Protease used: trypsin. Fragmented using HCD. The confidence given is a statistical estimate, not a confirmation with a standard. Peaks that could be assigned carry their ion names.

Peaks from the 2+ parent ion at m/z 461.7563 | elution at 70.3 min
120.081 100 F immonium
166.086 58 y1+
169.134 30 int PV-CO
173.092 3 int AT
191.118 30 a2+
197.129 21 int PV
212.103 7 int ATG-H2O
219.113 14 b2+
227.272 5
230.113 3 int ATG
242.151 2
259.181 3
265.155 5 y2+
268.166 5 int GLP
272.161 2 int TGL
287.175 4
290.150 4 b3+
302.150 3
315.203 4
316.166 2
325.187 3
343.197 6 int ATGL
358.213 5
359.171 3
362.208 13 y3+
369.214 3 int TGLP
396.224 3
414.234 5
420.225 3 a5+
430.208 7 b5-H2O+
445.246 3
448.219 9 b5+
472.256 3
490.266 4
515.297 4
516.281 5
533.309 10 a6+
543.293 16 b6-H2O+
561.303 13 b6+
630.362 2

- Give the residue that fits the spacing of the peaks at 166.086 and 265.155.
  Observed 99.069, residue mass 99.068, matched to valine (V).

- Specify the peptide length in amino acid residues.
  A total of 9 residues.

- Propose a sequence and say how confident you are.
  {"AFATGLPVF": "high, 99%"}

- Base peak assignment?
  That's F immonium at m/z 120.081, in other words the immonium ion of phenylalanine.

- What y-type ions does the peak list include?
  y1, y2 and y3.

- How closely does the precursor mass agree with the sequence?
  Computed m/z 461.7553, giving +2.2 ppm error.

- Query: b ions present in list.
  b2, b3, b5 and b6.